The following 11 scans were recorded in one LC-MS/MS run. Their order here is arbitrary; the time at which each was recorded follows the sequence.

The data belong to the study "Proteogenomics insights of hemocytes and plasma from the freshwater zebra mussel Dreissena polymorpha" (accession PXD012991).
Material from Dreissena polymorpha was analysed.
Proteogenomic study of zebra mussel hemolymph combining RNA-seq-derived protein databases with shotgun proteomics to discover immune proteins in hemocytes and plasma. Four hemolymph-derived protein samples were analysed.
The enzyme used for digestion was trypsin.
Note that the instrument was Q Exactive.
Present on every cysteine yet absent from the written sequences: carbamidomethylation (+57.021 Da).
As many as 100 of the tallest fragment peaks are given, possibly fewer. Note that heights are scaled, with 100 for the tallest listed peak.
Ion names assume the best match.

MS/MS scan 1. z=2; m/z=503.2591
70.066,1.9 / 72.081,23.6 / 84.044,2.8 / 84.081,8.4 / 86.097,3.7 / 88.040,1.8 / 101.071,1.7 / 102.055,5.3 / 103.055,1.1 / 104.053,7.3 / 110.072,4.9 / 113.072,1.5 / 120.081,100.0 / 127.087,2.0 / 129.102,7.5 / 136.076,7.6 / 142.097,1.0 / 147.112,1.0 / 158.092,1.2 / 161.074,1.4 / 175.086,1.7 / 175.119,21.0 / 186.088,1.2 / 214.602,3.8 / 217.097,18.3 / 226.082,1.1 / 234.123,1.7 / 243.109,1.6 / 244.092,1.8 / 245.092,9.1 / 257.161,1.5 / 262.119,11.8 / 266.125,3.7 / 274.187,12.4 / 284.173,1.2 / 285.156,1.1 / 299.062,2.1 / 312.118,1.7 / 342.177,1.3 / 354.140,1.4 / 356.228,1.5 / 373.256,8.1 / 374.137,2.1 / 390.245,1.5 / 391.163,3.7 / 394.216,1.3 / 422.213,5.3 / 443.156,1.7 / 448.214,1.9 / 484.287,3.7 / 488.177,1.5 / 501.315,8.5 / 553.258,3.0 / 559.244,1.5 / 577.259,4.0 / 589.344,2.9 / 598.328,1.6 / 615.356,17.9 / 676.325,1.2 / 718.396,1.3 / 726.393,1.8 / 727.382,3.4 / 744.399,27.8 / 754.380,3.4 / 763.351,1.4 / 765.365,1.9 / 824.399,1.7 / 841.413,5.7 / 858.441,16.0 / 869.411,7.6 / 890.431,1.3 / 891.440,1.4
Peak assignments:
m/z 175.119: y1 +R
m/z 274.187: y2 +V
m/z 373.256: y3 +V
m/z 501.315: y4 +Q
m/z 615.356: y5 +N
m/z 744.399: y6 +E
m/z 858.441: y7 +N
m/z 262.119: b2 +FN
m/z 391.163: b3 +E
m/z 158.092: y1-NH3
m/z 257.161: y2-NH3
m/z 356.228: y3-NH3
m/z 484.287: y4-NH3
m/z 598.328: y5-NH3
m/z 726.393: y6-H2O
m/z 841.413: y7-NH3
m/z 245.092: b2-NH3
m/z 374.137: b3-NH3
m/z 488.177: b4-NH3
m/z 234.123: a2
m/z 226.082: internal NE-H2O
m/z 243.109: internal NQ
m/z 244.092: internal NE
m/z 342.177: internal NQV
m/z 72.081: imm. V
m/z 84.044: imm. E-H2O
m/z 101.071: imm. Q
m/z 102.055: imm. E
m/z 120.081: imm. F
Putative peptide: FNENQVVR
How sure: near certain
Other candidates: nothing close
tR = 29.9 min

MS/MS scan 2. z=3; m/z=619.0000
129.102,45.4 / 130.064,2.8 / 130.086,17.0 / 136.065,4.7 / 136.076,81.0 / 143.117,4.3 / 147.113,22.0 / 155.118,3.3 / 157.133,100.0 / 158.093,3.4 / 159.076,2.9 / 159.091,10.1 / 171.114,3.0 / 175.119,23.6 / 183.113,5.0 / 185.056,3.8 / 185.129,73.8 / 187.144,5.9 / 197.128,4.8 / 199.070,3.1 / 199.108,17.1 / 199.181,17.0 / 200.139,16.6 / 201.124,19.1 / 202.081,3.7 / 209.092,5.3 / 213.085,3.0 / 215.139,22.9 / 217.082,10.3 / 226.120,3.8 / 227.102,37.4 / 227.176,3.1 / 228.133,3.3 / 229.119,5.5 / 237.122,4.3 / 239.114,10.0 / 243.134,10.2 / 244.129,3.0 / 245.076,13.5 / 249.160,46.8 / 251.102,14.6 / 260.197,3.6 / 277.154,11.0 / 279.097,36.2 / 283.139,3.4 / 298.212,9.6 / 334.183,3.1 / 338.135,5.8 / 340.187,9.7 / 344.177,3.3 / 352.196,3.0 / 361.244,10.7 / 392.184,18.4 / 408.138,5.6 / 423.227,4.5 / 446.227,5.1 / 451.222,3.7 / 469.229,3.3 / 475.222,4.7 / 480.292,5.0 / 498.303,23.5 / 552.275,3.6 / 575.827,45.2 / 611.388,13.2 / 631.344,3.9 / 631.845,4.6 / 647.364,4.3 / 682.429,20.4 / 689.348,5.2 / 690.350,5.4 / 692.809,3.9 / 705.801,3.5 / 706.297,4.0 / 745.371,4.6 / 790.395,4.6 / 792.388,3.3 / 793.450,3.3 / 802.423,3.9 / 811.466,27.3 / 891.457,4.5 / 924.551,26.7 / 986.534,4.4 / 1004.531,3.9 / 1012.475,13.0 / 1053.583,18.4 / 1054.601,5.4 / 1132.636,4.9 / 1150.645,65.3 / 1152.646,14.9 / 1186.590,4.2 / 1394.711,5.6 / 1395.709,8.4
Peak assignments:
m/z 147.113: y1 +K
m/z 260.197: y2 +L
m/z 361.244: y3 +T
m/z 498.303: y4 +H
m/z 611.388: y5 +L
m/z 682.429: y6 +A
m/z 811.466: y7 +E
m/z 924.551: y8 +L
m/z 1150.645: y10 +PE
m/z 575.827: y10^2
m/z 1394.711: y12 +DE
m/z 185.129: b2 +AL
m/z 298.212: b3 +L
m/z 129.102: y1-H2O
m/z 130.086: y1-NH3
m/z 480.292: y4-H2O
m/z 793.450: y7-H2O
m/z 1132.636: y10-H2O
m/z 631.344: y11-H2O^2
m/z 689.348: y12-NH3^2
m/z 157.133: a2
m/z 187.144: internal TL-CO
m/z 197.128: internal TL-H2O
m/z 199.108: internal EP-CO
m/z 199.181: internal LL-CO
m/z 209.092: internal EP-H2O
m/z 215.139: internal TL
m/z 217.082: internal DE-CO
m/z 227.102: internal EP
m/z 227.176: internal LL
m/z 239.114: internal HT
m/z 243.134: internal EL
m/z 245.076: internal DE
m/z 249.160: internal LY-CO
m/z 251.102: internal YD-CO
m/z 277.154: internal LY
m/z 279.097: internal YD
m/z 340.187: internal PEL
m/z 352.196: internal LHT
m/z 392.184: internal LYD
m/z 408.138: internal YDE
m/z 469.229: internal EPEL
m/z 136.076: imm. Y
m/z 631.845: y11-H2O^2 13C
m/z 1395.709: y12 13C
Putative peptide: ALLYDEPELEALHTLK
How sure: near certain
Other candidates: nothing close
tR = 72.3 min

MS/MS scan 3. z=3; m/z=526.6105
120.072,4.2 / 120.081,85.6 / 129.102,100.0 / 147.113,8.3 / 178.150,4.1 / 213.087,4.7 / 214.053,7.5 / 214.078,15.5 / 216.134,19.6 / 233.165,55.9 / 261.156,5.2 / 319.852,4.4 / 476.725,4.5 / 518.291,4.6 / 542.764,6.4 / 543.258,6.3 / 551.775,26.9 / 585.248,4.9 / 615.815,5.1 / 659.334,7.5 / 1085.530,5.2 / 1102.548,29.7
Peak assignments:
m/z 147.113: y1 +K
m/z 518.291: y4 +KEN
m/z 1102.548: y9
m/z 551.775: y9^2
m/z 615.815: y10^2 +K
m/z 261.156: b2 +FI
m/z 659.334: b11^2
m/z 129.102: y1-H2O
m/z 542.764: y9-H2O^2
m/z 543.258: y9-NH3^2
m/z 233.165: a2
m/z 213.087: internal PD
m/z 216.134: internal SK
m/z 585.248: internal PDEDK
m/z 120.081: imm. F
Putative peptide: FISKPDEDKKENK
How sure: near certain
Other candidates: nothing close
tR = 11.2 min

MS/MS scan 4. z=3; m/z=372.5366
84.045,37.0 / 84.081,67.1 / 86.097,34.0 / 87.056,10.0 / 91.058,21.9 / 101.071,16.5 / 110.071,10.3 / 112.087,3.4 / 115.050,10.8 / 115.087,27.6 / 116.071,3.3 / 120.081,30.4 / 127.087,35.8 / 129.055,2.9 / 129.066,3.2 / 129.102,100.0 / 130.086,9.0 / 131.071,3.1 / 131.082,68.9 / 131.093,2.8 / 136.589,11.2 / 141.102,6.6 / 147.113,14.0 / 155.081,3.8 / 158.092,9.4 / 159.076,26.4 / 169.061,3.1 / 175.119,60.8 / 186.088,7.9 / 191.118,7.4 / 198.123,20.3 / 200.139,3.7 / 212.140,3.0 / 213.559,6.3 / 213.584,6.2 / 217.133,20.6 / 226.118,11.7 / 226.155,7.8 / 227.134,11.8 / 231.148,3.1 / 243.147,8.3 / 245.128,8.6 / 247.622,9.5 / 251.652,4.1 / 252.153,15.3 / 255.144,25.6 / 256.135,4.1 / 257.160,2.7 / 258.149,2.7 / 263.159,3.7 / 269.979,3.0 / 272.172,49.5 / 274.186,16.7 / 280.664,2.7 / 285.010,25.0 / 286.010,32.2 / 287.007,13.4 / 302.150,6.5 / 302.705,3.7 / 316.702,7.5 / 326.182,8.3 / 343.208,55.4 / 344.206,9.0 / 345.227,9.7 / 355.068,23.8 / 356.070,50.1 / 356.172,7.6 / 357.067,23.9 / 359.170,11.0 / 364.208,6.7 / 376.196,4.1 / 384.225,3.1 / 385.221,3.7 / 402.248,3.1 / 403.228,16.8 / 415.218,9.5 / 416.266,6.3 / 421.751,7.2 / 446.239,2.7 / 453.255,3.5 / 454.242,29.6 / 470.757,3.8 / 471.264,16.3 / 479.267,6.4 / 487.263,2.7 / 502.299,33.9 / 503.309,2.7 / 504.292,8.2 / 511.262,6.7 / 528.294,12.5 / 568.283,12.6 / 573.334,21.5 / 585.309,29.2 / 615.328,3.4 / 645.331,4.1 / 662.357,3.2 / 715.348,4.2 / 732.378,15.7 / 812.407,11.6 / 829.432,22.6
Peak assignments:
m/z 175.119: y1 +R
m/z 272.172: y2 +P
m/z 136.589: y2^2
m/z 343.208: y3 +A
m/z 471.264: y4 +Q
m/z 585.309: y6 +GG
m/z 732.378: y7 +F
m/z 829.432: y8 +P
m/z 415.218: y8^2
m/z 479.267: y9^2 +K
m/z 159.076: b2 +SA
m/z 384.225: b4 +KP
m/z 645.331: b7 +FGG
m/z 158.092: y1-NH3
m/z 255.144: y2-NH3
m/z 326.182: y3-NH3
m/z 453.255: y4-H2O
m/z 454.242: y4-NH3
m/z 511.262: y5-NH3
m/z 256.135: y5-NH3^2
m/z 568.283: y6-NH3
m/z 715.348: y7-NH3
m/z 812.407: y8-NH3
m/z 470.757: y9-NH3^2
m/z 131.082: a2
m/z 302.150: internal PFG
m/z 359.170: internal PFGG
m/z 84.045: imm. Q-NH3
m/z 84.081: imm. K-NH3
m/z 101.071: imm. Q
m/z 112.087: imm. R-NH3
m/z 120.081: imm. F
Putative peptide: SAKPFGGQAPR
How sure: near certain
Other candidates: nothing close
tR = 18.4 min

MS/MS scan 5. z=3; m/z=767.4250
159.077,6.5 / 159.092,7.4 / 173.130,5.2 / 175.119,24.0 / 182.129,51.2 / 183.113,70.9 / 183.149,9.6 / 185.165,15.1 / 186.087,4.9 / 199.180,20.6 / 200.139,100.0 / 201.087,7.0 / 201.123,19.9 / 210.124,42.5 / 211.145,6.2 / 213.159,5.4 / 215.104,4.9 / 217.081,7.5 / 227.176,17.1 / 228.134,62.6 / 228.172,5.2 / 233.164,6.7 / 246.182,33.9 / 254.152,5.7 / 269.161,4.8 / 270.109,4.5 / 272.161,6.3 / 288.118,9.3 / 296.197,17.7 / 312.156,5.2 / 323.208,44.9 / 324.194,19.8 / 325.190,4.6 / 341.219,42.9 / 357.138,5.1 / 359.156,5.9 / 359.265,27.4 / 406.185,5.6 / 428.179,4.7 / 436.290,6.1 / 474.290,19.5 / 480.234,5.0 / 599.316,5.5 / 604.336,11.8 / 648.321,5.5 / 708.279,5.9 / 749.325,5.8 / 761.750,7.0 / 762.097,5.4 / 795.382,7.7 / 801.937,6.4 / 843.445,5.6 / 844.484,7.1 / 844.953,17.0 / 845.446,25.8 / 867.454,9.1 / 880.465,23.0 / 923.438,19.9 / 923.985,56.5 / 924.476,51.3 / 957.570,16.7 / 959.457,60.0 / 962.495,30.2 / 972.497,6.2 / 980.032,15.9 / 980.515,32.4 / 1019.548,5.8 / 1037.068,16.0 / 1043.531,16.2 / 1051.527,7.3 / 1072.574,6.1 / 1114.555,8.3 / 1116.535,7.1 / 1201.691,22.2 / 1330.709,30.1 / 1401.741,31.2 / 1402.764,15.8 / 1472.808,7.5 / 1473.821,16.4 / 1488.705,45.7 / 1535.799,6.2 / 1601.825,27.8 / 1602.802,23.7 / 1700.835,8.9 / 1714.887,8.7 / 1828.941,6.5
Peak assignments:
m/z 246.182: y2 +VK
m/z 359.265: y3 +I
m/z 474.290: y4 +D
m/z 844.484: y7 +RVD
m/z 957.570: y8 +L
m/z 1201.691: y10 +MI
m/z 1472.808: y13 +AAE
m/z 1601.825: y14 +E
m/z 844.953: y15^2 +S
m/z 880.465: y16^2 +A
m/z 923.985: y17^2 +S
m/z 980.515: y18^2 +I
m/z 1037.068: y19^2 +L
m/z 228.134: b2 +QV
m/z 341.219: b3 +L
m/z 228.172: y2-H2O
m/z 1828.941: y17-H2O
m/z 210.124: b2-H2O
m/z 323.208: b3-H2O
m/z 324.194: b3-NH3
m/z 436.290: b4-H2O
m/z 962.495: b18-H2O^2
m/z 1019.548: b19-NH3^2
m/z 200.139: a2
m/z 761.750: p-NH3^3
m/z 159.077: internal SA
m/z 173.130: internal IS-CO
m/z 183.113: internal IS-H2O
m/z 185.165: internal VL-CO
m/z 199.180: internal LI-CO
m/z 201.087: internal EA
m/z 201.123: internal IS
m/z 213.159: internal VL
m/z 215.104: internal VD
m/z 217.081: internal SE
m/z 227.176: internal LI
m/z 254.152: internal ISA-H2O
m/z 270.109: internal ASE-H2O
m/z 272.161: internal ISA
m/z 288.118: internal ASE
m/z 359.156: internal ASEA
Putative peptide: QVLISASEAAEMILRVDDIVK
How sure: near certain
Other candidates: nothing close
tR = 85.4 min

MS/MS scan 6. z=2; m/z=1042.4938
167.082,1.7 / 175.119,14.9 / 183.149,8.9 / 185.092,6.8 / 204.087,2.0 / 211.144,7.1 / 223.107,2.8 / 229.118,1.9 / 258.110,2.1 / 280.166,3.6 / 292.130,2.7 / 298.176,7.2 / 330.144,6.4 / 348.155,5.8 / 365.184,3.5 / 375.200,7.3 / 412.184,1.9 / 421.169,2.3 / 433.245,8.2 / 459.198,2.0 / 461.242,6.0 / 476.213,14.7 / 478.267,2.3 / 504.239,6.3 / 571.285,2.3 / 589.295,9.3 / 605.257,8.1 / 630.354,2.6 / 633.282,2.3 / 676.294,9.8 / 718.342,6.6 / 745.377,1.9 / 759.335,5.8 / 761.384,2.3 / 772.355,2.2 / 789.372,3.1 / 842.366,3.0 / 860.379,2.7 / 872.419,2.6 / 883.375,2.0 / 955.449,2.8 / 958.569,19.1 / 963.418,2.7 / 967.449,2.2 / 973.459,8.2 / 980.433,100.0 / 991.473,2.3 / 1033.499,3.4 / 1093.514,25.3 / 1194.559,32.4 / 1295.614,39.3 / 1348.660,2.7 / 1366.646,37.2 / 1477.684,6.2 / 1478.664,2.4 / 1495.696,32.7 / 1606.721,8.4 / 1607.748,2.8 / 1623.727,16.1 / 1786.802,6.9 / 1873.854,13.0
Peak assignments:
m/z 175.119: y1 +R
m/z 375.200: y3 +AE
m/z 504.239: y4 +E
m/z 633.282: y5 +E
m/z 883.375: y7 +SY
m/z 980.433: y8 +P
m/z 1093.514: y9 +L
m/z 1194.559: y10 +T
m/z 1295.614: y11 +T
m/z 1366.646: y12 +A
m/z 1495.696: y13 +E
m/z 1623.727: y14 +Q
m/z 1786.802: y15 +Y
m/z 1873.854: y16 +S
m/z 211.144: b2 +LP
m/z 298.176: b3 +S
m/z 461.242: b4 +Y
m/z 589.295: b5 +Q
m/z 718.342: b6 +E
m/z 789.372: b7 +A
m/z 991.473: b9 +TT
m/z 963.418: y8-NH3
m/z 1477.684: y13-H2O
m/z 1478.664: y13-NH3
m/z 1606.721: y14-NH3
m/z 280.166: b3-H2O
m/z 571.285: b5-H2O
m/z 772.355: b7-NH3
m/z 872.419: b8-H2O
m/z 973.459: b9-H2O
m/z 183.149: a2
m/z 433.245: a4
m/z 761.384: a7
m/z 1033.499: p-H2O^2
m/z 167.082: internal PS-H2O
m/z 185.092: internal PS
m/z 258.110: internal QE
m/z 292.130: internal YQ
m/z 330.144: internal PSY-H2O
m/z 348.155: internal PSY
m/z 421.169: internal YQE
m/z 476.213: internal PSYQ
m/z 605.257: internal PSYQE
m/z 676.294: internal PSYQEA
Putative peptide: LPSYQEATTLPSYEEAER
How sure: near certain
Other candidates: nothing close
tR = 60.6 min

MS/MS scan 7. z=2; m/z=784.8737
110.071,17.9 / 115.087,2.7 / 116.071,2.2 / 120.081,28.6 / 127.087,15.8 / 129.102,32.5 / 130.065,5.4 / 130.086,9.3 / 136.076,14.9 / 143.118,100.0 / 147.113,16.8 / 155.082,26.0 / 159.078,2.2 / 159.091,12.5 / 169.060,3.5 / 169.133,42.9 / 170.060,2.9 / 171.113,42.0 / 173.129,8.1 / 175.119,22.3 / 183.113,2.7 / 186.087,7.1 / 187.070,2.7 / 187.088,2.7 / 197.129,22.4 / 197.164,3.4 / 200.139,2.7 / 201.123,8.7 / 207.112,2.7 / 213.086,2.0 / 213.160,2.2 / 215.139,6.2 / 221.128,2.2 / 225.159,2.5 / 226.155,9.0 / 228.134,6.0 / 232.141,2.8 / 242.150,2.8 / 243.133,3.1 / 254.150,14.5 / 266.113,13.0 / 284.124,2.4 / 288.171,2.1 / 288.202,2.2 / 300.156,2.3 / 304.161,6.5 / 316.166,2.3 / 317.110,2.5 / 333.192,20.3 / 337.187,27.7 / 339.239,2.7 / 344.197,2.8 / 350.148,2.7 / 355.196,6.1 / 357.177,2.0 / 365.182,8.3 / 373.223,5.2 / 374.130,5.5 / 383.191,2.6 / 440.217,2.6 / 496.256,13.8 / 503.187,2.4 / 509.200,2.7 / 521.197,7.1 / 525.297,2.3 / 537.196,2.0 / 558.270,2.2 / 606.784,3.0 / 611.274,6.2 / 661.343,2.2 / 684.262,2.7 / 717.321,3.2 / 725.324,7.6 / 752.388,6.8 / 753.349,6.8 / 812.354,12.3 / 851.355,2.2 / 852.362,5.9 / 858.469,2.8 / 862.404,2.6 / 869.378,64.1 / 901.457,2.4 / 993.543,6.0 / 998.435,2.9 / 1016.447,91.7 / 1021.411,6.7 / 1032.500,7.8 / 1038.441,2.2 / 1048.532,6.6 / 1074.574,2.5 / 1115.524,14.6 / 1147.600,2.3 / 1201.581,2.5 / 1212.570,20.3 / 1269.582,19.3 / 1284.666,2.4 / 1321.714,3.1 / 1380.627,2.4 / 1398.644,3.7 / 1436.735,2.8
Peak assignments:
m/z 147.113: y1 +K
m/z 333.192: y2 +W
m/z 496.256: y3 +Y
m/z 725.324: y5 +ND
m/z 812.354: y6 +S
m/z 869.378: y7 +G
m/z 1016.447: y8 +F
m/z 1115.524: y9 +V
m/z 1212.570: y10 +P
m/z 606.784: y10^2
m/z 1269.582: y11 +G
m/z 1398.644: y12 +E
m/z 171.113: b2 +GI
m/z 300.156: b3 +E
m/z 357.177: b4 +G
m/z 129.102: y1-H2O
m/z 130.086: y1-NH3
m/z 316.166: y2-NH3
m/z 998.435: y8-H2O
m/z 1380.627: y12-H2O
m/z 143.118: a2
m/z 127.087: internal GP-CO
m/z 155.082: internal GP
m/z 169.060: internal EG-H2O
m/z 169.133: internal PV-CO
m/z 187.070: internal EG
m/z 197.129: internal PV
m/z 215.139: internal IE-CO
m/z 243.133: internal IE
m/z 254.150: internal GPV
m/z 266.113: internal EGP-H2O
m/z 284.124: internal EGP
m/z 317.110: internal SND
m/z 344.197: internal PVF
m/z 350.148: internal YW
m/z 374.130: internal GSND
m/z 383.191: internal EGPV
m/z 120.081: imm. F
m/z 136.076: imm. Y
m/z 159.091: imm. W
Putative peptide: GIEGPVFGSNDYWK
How sure: near certain
Other candidates: nothing close
tR = 70.1 min

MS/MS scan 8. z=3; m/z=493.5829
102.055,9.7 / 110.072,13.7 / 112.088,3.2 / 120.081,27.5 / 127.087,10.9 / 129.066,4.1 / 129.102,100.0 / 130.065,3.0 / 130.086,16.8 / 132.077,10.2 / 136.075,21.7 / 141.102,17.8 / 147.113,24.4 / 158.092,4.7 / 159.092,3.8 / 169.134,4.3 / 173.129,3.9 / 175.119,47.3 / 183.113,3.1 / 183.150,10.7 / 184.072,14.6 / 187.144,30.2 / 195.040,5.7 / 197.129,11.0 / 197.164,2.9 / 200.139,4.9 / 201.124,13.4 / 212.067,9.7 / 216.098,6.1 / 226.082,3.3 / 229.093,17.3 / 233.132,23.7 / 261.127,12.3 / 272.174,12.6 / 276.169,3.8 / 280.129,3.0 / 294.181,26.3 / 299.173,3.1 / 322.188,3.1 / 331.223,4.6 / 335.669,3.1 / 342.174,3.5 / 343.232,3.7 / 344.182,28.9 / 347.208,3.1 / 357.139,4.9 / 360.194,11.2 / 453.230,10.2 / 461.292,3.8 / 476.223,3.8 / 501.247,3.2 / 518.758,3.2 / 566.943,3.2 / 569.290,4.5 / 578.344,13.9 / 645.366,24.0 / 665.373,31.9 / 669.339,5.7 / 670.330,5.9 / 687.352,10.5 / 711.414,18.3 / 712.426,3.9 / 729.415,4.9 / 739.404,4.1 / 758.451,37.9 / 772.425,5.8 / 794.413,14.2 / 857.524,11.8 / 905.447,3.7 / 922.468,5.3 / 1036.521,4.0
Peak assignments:
m/z 175.119: y1 +R
m/z 578.344: y5
m/z 665.373: y6 +S
m/z 794.413: y7 +E
m/z 922.468: y8 +Q
m/z 1036.521: y9 +N
m/z 518.758: y9^2
m/z 569.290: y10^2 +T
m/z 229.093: b2 +NN
m/z 342.174: b3 +I
m/z 158.092: y1-NH3
m/z 905.447: y8-NH3
m/z 453.230: y8-NH3^2
m/z 212.067: b2-NH3
m/z 216.098: internal SGA
m/z 347.208: internal AFK
m/z 102.055: imm. E
m/z 112.088: imm. R-NH3
m/z 120.081: imm. F
Putative peptide: NNITNQESGAFKR
How sure: near certain
Other candidates: nothing close
tR = 25.5 min

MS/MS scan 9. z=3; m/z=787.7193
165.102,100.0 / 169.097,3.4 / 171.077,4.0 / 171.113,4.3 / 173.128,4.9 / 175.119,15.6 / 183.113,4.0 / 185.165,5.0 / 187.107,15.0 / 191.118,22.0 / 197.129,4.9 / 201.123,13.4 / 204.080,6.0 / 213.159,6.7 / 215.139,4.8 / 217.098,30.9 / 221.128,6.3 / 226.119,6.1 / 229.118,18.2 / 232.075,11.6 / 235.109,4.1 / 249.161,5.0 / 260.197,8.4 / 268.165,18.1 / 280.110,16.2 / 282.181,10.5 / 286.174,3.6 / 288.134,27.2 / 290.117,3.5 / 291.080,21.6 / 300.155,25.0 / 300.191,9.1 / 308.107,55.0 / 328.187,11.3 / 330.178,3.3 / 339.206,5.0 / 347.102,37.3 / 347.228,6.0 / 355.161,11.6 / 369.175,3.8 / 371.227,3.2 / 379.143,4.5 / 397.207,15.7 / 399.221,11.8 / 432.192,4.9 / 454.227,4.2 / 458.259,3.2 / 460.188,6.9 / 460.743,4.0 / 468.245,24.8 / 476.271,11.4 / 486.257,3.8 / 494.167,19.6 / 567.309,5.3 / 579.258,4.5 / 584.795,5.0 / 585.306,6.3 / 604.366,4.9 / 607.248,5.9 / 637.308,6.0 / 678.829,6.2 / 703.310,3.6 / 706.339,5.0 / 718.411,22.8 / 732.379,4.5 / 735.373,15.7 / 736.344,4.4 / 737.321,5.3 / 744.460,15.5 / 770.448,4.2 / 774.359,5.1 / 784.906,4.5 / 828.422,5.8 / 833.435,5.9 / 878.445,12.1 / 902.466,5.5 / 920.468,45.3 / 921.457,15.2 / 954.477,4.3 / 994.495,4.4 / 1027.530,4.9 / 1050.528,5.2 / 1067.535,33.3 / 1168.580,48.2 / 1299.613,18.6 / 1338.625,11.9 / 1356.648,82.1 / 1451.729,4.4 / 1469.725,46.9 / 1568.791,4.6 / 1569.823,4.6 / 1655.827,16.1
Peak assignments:
m/z 260.197: y2 +LK
m/z 347.228: y3 +S
m/z 476.271: y4 +E
m/z 604.366: y5 +K
m/z 718.411: y6 +N
m/z 833.435: y7 +D
m/z 920.468: y8 +S
m/z 460.743: y8^2
m/z 1067.535: y9 +F
m/z 1168.580: y10 +T
m/z 584.795: y10^2
m/z 1299.613: y11 +M
m/z 1356.648: y12 +G
m/z 678.829: y12^2
m/z 1469.725: y13 +L
m/z 735.373: y13^2
m/z 1568.791: y14 +V
m/z 784.906: y14^2
m/z 1655.827: y15 +S
m/z 828.422: y15^2
m/z 1027.530: y19^2
m/z 308.107: b2 +FC
m/z 379.143: b3 +A
m/z 494.167: b4 +D
m/z 607.248: b5 +I
m/z 458.259: y4-H2O
m/z 902.466: y8-H2O
m/z 1050.528: y9-NH3
m/z 1338.625: y12-H2O
m/z 1451.729: y13-H2O
m/z 280.110: a2
m/z 579.258: a5
m/z 169.097: internal VS-H2O
m/z 171.113: internal LG
m/z 173.128: internal SL-CO
m/z 183.113: internal SL-H2O
m/z 185.165: internal IV-CO
m/z 187.107: internal VS
m/z 201.123: internal SL
m/z 204.080: internal CA-CO
m/z 213.159: internal IV
m/z 217.098: internal FS-H2O
m/z 229.118: internal DI
m/z 232.075: internal CA
m/z 235.109: internal FS
m/z 268.165: internal VSV-H2O
m/z 282.181: internal IVS-H2O
m/z 286.174: internal VSV
m/z 290.117: internal GMT
m/z 300.155: internal ADI
m/z 300.191: internal IVS
m/z 328.187: internal DIV
m/z 347.102: internal CAD
m/z 399.221: internal ADIV
m/z 460.188: internal CADI
Putative peptide: FCADIVSVLGMTFSDNKESLK
How sure: near certain
Other candidates: nothing close
tR = 81.6 min

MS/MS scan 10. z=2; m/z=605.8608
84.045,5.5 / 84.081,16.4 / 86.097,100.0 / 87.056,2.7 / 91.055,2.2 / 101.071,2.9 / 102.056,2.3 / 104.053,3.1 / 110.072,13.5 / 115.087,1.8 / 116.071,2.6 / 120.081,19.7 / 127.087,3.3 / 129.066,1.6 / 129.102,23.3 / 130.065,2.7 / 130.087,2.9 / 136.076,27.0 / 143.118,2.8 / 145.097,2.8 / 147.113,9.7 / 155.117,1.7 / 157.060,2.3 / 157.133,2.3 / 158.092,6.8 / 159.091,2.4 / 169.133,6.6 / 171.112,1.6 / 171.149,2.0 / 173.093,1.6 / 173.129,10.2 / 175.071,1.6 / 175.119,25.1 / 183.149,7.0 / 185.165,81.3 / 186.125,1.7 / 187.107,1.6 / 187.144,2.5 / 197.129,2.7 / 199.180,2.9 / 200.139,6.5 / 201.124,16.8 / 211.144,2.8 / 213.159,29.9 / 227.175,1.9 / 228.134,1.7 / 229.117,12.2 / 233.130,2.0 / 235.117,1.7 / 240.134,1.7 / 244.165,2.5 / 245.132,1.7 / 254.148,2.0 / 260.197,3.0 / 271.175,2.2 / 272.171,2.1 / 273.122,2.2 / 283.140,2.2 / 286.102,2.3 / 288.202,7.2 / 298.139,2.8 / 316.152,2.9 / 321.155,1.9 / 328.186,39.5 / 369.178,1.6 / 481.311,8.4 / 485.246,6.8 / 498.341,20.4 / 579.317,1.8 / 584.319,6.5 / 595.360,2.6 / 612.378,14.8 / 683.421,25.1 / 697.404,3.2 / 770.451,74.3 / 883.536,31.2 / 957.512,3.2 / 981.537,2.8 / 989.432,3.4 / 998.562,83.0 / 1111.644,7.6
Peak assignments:
m/z 175.119: y1 +R
m/z 288.202: y2 +L
m/z 498.341: y4 +PI
m/z 612.378: y5 +N
m/z 683.421: y6 +A
m/z 770.451: y7 +S
m/z 883.536: y8 +L
m/z 998.562: y9 +D
m/z 1111.644: y10 +L
m/z 213.159: b2 +VL
m/z 328.186: b3 +D
m/z 158.092: y1-NH3
m/z 271.175: y2-NH3
m/z 481.311: y4-NH3
m/z 595.360: y5-NH3
m/z 981.537: y9-NH3
m/z 185.165: a2
m/z 173.129: internal LS-CO
m/z 183.149: internal PI-CO
m/z 199.180: internal IL-CO
m/z 201.124: internal LS
m/z 211.144: internal PI
m/z 227.175: internal IL
m/z 229.117: internal LD
m/z 283.140: internal ANP
m/z 298.139: internal DLS-H2O
m/z 316.152: internal DLS
m/z 86.097: imm. L/I
m/z 87.056: imm. N
Putative peptide: VLDLSANPILR
How sure: near certain
Other candidates: nothing close
tR = 70.4 min

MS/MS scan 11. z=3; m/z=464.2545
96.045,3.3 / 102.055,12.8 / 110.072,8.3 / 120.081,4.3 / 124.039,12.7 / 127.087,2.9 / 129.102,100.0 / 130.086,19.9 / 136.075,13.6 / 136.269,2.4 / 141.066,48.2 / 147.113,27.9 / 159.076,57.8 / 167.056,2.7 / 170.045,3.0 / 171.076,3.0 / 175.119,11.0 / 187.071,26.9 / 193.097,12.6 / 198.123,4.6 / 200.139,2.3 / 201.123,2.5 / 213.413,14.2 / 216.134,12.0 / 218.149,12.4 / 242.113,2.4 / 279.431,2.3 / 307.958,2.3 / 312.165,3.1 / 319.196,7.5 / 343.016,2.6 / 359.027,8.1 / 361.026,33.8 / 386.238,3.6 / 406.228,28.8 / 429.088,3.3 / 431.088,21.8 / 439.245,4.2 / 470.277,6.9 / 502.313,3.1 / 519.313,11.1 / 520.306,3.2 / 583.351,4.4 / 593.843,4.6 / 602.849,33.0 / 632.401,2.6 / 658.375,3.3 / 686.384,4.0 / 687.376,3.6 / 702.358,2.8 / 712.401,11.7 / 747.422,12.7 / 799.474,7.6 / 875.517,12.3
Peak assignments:
m/z 147.113: y1 +K
m/z 218.149: y2 +A
m/z 319.196: y3 +T
m/z 406.228: y4 +S
m/z 519.313: y5 +I
m/z 632.401: y6 +L
m/z 747.422: y7 +D
m/z 875.517: y8 +K
m/z 502.313: y9^2 +K
m/z 602.849: y12^2 +GGS
m/z 187.071: b2 +GE
m/z 129.102: y1-H2O
m/z 130.086: y1-NH3
m/z 200.139: y2-H2O
m/z 201.123: y2-NH3
m/z 593.843: y12-H2O^2
m/z 159.076: a2
m/z 102.055: imm. E
Putative peptide: GEGGSKKDLISTAK
How sure: near certain
Other candidates: nothing close
tR = 15.1 min